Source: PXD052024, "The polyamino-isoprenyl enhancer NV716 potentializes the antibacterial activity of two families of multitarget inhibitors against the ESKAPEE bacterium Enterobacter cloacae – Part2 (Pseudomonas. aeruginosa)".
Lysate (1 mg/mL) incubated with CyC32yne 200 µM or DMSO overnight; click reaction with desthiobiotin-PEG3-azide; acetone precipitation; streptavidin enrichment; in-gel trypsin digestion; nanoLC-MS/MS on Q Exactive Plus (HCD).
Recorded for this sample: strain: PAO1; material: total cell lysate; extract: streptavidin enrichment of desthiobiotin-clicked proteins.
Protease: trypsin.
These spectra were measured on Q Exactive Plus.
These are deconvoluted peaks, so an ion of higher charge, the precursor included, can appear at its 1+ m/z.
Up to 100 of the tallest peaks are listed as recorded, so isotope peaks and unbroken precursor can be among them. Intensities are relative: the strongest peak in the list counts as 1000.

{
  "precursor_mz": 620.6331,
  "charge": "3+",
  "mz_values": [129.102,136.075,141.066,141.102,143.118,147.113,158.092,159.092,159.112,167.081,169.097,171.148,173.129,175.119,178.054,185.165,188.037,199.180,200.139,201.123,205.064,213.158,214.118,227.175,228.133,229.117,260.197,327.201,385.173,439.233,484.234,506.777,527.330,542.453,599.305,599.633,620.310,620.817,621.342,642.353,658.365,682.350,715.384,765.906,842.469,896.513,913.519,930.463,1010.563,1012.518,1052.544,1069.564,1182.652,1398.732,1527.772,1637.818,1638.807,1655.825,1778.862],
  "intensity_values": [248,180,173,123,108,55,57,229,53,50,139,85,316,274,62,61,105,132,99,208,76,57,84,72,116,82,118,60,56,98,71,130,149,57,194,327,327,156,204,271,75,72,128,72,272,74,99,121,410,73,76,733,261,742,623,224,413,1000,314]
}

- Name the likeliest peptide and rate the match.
  GM[+15.9949]QEDTLGPWFRPGPR
Estimated confidence: confident

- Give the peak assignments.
  141.07 b2-CH4SO, 158.09 y1-NH3, 159.09 Imm-W, 175.12 y1, 205.06 b2, 506.78 y8(2+), 642.35 y11(2+), 1052.54 y9-NH3, 1069.56 y9, 1182.65 y10, 1398.73 y12, 1527.77 y13, 1637.82 y14-H2O, 1638.81 y14-NH3, 1655.83 y14

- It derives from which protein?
  Uncharacterized protein PA0049 (PA0049, Q9I783), residues 273 to 288.

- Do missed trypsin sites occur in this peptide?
  Missed sites: 0.

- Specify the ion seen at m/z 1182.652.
  At m/z 1182.652: y10, corresponding to the last 10 residues (LGPWFRPGPR), charge 1+.

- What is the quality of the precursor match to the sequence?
  We calculate m/z 620.6334, so the error is -0.5 ppm.